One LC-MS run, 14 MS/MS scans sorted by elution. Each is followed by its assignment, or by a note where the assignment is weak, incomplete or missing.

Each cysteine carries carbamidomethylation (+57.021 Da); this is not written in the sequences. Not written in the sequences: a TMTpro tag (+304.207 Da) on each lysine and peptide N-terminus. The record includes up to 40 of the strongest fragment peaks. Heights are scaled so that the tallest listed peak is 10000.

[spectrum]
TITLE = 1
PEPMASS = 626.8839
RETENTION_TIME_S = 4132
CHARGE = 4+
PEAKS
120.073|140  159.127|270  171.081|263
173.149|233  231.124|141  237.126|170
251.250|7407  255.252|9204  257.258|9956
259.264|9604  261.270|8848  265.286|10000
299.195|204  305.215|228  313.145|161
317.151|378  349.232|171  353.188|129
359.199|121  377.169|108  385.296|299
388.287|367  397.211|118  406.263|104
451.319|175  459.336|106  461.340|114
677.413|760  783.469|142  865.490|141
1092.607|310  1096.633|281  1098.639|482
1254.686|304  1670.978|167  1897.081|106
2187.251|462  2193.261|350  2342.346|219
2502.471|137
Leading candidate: TVKEEAEKPEK - 0.90
Formula: C87[13C]28H194N18[15N]8O33; Theoretical neutral mass: 2503.5004 Da; Bonds covered: 3 of 10; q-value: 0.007
Marked peaks: y3 (677.413); tag ion (305.215); y1 (451.319); b1 (406.263)

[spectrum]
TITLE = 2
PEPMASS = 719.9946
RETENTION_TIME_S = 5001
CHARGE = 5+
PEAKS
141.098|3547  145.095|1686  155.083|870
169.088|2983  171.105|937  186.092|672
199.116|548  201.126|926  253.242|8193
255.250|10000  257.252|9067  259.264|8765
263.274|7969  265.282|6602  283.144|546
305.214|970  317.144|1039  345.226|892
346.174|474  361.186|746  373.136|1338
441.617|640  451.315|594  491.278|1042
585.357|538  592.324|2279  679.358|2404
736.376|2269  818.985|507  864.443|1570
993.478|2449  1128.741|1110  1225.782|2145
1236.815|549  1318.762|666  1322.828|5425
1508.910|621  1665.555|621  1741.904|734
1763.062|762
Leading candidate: DATSGQEVVTAGATPAAAGEGQPPSTGKK - 0.90
Formula: C135[13C]21H258N36[15N]6O53; Theoretical neutral mass: 3594.9311 Da; Bonds covered: 11 of 28; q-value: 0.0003
Marked peaks: y7 (1322.828); b7 (993.478); b4 (679.358); b3 (592.324); b5 (736.376); y6 (1225.782); b6 (864.443); y5 (1128.741); b2 (491.278); ATSG internal (317.144); tag ion (305.214); y7(3+) (441.617); y1 (451.315); y10(2+) (818.985)

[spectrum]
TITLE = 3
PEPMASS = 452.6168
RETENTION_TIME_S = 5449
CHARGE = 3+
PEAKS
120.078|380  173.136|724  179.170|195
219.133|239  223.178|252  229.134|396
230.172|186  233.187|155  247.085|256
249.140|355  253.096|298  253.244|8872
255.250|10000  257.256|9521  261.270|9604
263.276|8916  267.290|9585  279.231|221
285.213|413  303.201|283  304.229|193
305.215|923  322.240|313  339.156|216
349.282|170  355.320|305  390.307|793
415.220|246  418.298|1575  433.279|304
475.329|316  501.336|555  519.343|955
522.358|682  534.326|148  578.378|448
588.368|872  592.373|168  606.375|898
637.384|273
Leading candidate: ITSLDAK - 0.90
Formula: C48[13C]14H108N10[15N]4O18; Theoretical neutral mass: 1354.8317 Da; Bonds covered: 5 of 6; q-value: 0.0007
Marked peaks: b1 (418.298); b2 (519.343); tag ion (305.215); b3 (606.375); b3-H2O (588.368); a1 (390.307); y2 (522.358); b2-H2O (501.336); a3 (578.378); y3 (637.384)

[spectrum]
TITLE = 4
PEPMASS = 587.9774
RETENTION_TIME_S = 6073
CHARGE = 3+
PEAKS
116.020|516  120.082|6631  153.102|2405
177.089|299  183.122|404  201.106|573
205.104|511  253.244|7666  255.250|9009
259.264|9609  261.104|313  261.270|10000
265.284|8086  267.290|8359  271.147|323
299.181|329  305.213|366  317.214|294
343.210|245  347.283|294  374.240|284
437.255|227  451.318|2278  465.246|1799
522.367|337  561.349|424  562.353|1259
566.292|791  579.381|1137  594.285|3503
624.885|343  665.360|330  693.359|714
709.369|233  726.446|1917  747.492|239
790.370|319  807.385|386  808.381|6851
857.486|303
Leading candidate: CEVDPMFQK - 0.99
Formula: C65[13C]14H126N14[15N]4O22S2; Theoretical neutral mass: 1760.9087 Da; Bonds covered: 8 of 8; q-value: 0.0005
Marked peaks: b4 (808.381); imm(F) (120.082); b2 (594.285); y1 (451.318); y3 (726.446); b1 (465.246); y2-NH3 (562.353); y2 (579.381); a2 (566.292); b3 (693.359); tag ion (305.213); a3 (665.360); b4-H2O (790.370); y4 (857.486); a1 (437.255)

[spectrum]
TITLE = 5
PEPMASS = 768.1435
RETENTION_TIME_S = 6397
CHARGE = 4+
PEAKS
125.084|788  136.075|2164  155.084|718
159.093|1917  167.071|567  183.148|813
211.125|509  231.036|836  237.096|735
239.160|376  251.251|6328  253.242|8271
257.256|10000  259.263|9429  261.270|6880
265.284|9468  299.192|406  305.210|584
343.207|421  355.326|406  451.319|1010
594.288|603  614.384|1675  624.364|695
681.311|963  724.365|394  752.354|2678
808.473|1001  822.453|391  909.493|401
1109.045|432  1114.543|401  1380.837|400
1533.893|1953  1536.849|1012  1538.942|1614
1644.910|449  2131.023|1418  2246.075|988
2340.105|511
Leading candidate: CESAPGCGVWQRPLIDNPNYK - 0.90
Formula: C122[13C]14H211N33[15N]4O39S2; Theoretical neutral mass: 3068.5457 Da; Bonds covered: 7 of 20; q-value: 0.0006
Marked peaks: b4 (752.354); imm(Y) (136.075); y10 (1533.893); imm(W) (159.093); y2 (614.384); b16 (2131.023); y1 (451.319); b3 (681.311); b2 (594.288); y11-NH3 (1644.910); b17-NH3(2+) (1114.543); a4 (724.365); y11-H2O(2+) (822.453)

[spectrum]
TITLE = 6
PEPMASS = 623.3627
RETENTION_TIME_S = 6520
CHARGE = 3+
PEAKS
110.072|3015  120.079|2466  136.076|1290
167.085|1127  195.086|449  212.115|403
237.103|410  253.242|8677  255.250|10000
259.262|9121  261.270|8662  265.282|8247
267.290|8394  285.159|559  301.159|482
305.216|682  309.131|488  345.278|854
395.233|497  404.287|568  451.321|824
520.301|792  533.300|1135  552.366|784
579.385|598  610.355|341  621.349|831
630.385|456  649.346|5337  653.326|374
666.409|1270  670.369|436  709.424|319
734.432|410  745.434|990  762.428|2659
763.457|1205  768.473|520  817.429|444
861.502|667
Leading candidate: SQEIVPFPNTK - 0.99
Formula: C73[13C]14H140N16[15N]4O24; Theoretical neutral mass: 1867.0700 Da; Bonds covered: 8 of 10; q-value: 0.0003
Marked peaks: b3 (649.346); b4 (762.428); imm(F) (120.079); y3 (666.409); y4 (763.457); a3 (621.349); y1 (451.321); b2 (520.301); y2 (552.366); tag ion (305.216); b5 (861.502); a4 (734.432)

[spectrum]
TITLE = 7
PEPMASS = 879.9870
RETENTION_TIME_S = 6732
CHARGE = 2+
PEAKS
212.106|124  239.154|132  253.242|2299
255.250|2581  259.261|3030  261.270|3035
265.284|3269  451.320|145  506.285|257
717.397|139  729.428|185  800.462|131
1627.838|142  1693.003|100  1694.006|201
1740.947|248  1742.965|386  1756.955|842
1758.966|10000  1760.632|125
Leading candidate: SNPNIEAFMK - 0.90
Formula: C66[13C]14H129N15[15N]4O22S; Theoretical neutral mass: 1757.9631 Da; Bonds covered: 5 of 9; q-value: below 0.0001
Marked peaks: prec (1758.966); b2 (506.285); y3 (729.428); y1 (451.320); b4 (717.397); y4 (800.462)

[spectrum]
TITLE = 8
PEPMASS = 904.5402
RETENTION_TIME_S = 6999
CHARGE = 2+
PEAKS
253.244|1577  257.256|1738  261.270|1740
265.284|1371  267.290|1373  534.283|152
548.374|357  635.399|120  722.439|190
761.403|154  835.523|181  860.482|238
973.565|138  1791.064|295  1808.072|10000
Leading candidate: GGDLNVILSSPK - 0.90
Formula: C68[13C]14H140N16[15N]4O24; Theoretical neutral mass: 1807.0700 Da; Bonds covered: 5 of 11; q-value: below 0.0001
Marked peaks: prec (1808.072); y2 (548.374); b6 (860.482); y4 (722.439); y5 (835.523); b3 (534.283); b7 (973.565)

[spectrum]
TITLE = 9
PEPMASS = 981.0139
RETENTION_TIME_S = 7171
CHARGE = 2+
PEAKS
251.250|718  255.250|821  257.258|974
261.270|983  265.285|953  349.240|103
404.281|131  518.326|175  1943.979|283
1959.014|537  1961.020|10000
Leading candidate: VNPCGPFLSQLPDGR - 0.60
Marked peaks: prec (1961.020); b2 (518.326); b1 (404.281)

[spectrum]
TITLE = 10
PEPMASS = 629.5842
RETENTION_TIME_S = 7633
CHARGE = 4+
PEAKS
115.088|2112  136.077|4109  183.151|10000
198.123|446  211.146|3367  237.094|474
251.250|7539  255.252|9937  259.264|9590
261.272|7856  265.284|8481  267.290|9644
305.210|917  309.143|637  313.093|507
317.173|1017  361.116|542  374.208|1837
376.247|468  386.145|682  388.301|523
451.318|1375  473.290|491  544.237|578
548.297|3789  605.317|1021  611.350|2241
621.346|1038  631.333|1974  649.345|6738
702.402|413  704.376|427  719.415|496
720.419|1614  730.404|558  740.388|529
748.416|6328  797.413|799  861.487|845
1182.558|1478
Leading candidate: AGDTVIPLYVPQCGECK - 0.99
Formula: C98[13C]14H181N23[15N]4O33S2; Theoretical neutral mass: 2514.3108 Da; Bonds covered: 10 of 16; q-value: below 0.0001
Marked peaks: b4 (649.345); b5 (748.416); imm(Y) (136.077); b3 (548.297); y2 (611.350); b4-H2O (631.333); PLY internal (374.208); a5 (720.419); y7 (1182.558); y1 (451.318); a4 (621.346); b6 (861.487); y4 (797.413); PQC internal (386.145); b5-H2O (730.404); y3 (740.388); b1 (376.247)

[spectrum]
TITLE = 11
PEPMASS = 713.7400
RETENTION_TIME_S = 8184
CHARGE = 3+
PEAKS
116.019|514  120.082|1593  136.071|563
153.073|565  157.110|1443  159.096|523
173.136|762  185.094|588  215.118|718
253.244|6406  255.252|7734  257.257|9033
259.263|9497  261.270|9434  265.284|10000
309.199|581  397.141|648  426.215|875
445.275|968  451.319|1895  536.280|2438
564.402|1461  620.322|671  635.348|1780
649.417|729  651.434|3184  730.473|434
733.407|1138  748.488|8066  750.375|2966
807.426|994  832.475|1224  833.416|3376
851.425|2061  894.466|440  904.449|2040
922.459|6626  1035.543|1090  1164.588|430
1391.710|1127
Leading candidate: ACVDTALENLPSLK - 0.99
Formula: C81[13C]14H161N19[15N]4O29S; Theoretical neutral mass: 2138.1902 Da; Bonds covered: 11 of 13; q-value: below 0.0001
Marked peaks: y4 (748.488); b6 (922.459); b5-H2O (833.416); y3 (651.434); b4 (750.375); b2 (536.280); b5 (851.425); b6-H2O (904.449); y1 (451.319); b3 (635.348); y2 (564.402); b10 (1391.710); b7 (1035.543); a6 (894.466); y4-H2O (730.473); b8 (1164.588)

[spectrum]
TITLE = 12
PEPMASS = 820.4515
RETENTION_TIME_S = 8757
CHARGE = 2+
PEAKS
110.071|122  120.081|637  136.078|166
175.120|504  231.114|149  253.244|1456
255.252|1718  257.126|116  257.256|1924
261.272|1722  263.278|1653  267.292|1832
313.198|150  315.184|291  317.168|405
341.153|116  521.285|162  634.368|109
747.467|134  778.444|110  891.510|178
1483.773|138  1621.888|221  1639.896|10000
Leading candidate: TDLLGSIFGQER - 0.90
Formula: C66[13C]7H119N17[15N]2O23; Theoretical neutral mass: 1638.8902 Da; Bonds covered: 5 of 11; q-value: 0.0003
Marked peaks: prec (1639.896); imm(F) (120.081); y1 (175.120); b6 (891.510); b2 (521.285); b4 (747.467); b3 (634.368)

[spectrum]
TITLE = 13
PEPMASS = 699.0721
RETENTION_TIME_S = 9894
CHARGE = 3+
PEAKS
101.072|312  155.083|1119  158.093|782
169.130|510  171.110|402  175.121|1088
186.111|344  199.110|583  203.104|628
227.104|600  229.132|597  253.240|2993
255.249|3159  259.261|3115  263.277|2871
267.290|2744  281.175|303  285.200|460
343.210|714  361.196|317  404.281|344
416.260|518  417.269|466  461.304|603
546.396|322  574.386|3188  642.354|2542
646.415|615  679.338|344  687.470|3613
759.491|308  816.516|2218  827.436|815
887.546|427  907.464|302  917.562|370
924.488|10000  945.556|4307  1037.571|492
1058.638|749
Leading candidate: VGLLEELLPGQPEAVAR - 0.99
Formula: C88[13C]7H160N22[15N]2O28; Theoretical neutral mass: 2094.2009 Da; Bonds covered: 12 of 16; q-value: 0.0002
Marked peaks: y9 (924.488); b6 (945.556); b4 (687.470); b3 (574.386); y6 (642.354); b5 (816.516); PG internal (155.083); y1 (175.121); y8 (827.436); y1-NH3 (158.093); b7 (1058.638); b2 (461.304); PE internal (227.104); y2-NH3 (229.132); y4 (416.260); y10 (1037.571); a6 (917.562); b1 (404.281); a3 (546.396); imm(Q) (101.072); y9-NH3 (907.464)

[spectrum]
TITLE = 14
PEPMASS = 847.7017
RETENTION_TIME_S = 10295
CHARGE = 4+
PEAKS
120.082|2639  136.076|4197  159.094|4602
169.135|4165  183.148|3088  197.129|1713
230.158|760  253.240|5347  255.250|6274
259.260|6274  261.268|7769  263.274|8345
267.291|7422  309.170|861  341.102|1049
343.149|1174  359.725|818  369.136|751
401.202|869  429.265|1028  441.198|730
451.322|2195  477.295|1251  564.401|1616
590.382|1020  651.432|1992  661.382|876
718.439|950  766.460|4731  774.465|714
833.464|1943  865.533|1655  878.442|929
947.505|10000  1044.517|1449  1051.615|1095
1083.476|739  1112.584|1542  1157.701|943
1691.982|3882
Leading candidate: ATLQDNPLFLPVEDTSYQWVDSLK - 0.90
Formula: C143[13C]14H241N31[15N]4O47; Theoretical neutral mass: 3386.7895 Da; Bonds covered: 11 of 23; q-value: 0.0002
Marked peaks: b6 (947.505); y4 (766.460); imm(W) (159.094); imm(Y) (136.076); imm(F) (120.082); y1 (451.322); y3 (651.432); b5 (833.464); y5 (865.533); y2 (564.401); b2 (477.295); y6 (1051.615); b3 (590.382); b4 (718.439); PVED internal (441.198)

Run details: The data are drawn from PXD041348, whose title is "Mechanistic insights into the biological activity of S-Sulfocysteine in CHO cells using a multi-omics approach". The sample is from Cricetulus griseus. Sample details: run type: fraction series; strain: CHO-K1 GS; material: cells; extract: tryptic peptides, high pH reversed-phase fraction; fraction: fraction 3. enzyme=trypsin. What were the spectra measured on? timsTOF Pro.